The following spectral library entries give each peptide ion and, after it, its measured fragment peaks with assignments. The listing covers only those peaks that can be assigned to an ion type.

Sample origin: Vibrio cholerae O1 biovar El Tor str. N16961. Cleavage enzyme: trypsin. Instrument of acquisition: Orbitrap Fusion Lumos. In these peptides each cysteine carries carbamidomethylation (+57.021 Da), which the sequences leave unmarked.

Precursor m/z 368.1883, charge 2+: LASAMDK
129.102: 100.0 y1-H2O | 130.086: 37.9 y1-NH3 | 147.113: 51.8 y1 | 157.133: 50.9 a2 | 185.129: 24.1 b2 |
262.140: 25.2 y2 | 359.184: 15.4 p-H2O(2+) | 393.180: 18.4 y3 | 464.224: 16.3 y4 | 551.250: 46.1 y5 |
622.283: 35.8 y6
How sure: confident, 99%

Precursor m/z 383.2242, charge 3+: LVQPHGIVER
101.071: 7.5 imm Q | 110.072: 41.0 imm H | 112.087: 3.3 imm R-NH3 | 158.092: 3.7 y1-NH3 | 175.119: 35.0 y1 |
185.165: 67.4 a2 | 195.089: 6.8 internal HG | 207.124: 6.4 internal PH-CO | 213.160: 9.4 b2 | 228.135: 15.3 internal VQ |
235.119: 20.9 internal PH | 287.135: 4.8 y2-NH3 | 304.162: 6.6 y2 | 308.172: 8.7 internal HGI | 355.701: 82.1 y6(2+) |
395.223: 14.7 y7-H2O(2+) | 403.231: 22.7 y3 | 404.228: 28.4 y7(2+) | 407.243: 3.8 internal HGIV | 459.252: 35.5 y8-H2O(2+) |
459.747: 50.1 y8-NH3(2+) | 556.306: 5.7 y5-NH3 | 573.336: 100.0 y5 | 615.325: 4.2 b6-NH3 | 710.395: 67.6 y6 |
790.425: 4.2 y7-NH3 | 807.448: 77.1 y7
How sure: confident, 99%